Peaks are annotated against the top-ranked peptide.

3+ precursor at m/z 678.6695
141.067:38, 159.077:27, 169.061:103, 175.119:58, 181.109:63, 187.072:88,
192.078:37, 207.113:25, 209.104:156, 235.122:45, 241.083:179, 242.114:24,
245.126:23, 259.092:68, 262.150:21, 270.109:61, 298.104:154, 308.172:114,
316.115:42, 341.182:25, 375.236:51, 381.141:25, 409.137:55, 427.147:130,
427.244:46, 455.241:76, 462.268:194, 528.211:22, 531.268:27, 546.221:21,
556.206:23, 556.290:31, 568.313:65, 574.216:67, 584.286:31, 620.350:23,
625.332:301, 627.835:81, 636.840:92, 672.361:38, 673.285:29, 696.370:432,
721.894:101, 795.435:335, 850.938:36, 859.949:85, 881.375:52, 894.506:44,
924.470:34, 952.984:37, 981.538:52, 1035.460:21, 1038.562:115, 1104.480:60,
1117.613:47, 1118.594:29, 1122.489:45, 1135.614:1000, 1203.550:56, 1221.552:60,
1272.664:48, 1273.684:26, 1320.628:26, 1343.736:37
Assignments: 175.119 is y1 | 262.150 is y2 | 375.236 is y3 | 462.268 is y4 | 625.332 is y5 | 696.370 is y6 | 795.435 is y7 | 894.506 is y8 | 981.538 is y9 | 1038.562 is y10 | 1135.614 is y11 | 568.313 is y11 2+ | 1272.664 is y12 | 636.840 is y12 2+ | 672.361 is y13 2+ | 721.894 is y14 2+ | 859.949 is y16 2+ | 924.470 is y17 2+ | 952.984 is y18 2+ | 187.072 is b2 | 316.115 is b3 | 245.126 is y2-NH3 | 1117.613 is y11-H2O | 1118.594 is y11-NH3 | 627.835 is y12-H2O 2+ | 850.938 is y16-H2O 2+ | 169.061 is b2-H2O | 298.104 is b3-H2O | 427.147 is b4-H2O | 574.216 is b5-H2O | 673.285 is b6-H2O | 881.375 is b8-H2O | 1035.460 is b10-H2O | 1122.489 is b11-H2O | 1221.552 is b12-H2O | 1320.628 is b13-H2O | 159.077 is a2 | 181.109 is int. AH-CO | 209.104 is int. AH | 235.122 is int. HP | 241.083 is int. EE-H2O | 242.114 is int. PGS | 259.092 is int. EE | 308.172 is int. VAH | 341.182 is int. PGSV | 455.241 is int. FVAH
First choice: EGEEFVAHPGSVVAYSISR
Estimated probability: 0.99
Alternative assignments: none close
Modifications: none
Monoisotopic mass: 2032.9854 Da
Mass error: +0.6 ppm
Bond coverage: 17 of 18
From protein: Altered inheritance of mitochondria protein 24, mitochondrial (FUG_LOCUS356327, A0A2H3G1E1)
Location: 211-229
Organism: Gibberella zeae

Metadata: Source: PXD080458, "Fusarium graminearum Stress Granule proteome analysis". Derived from Fusarium graminearum. Conditions of this sample: extract: stress granule-enriched fraction. Digestion was done with trypsin. The instrument used was Q Exactive.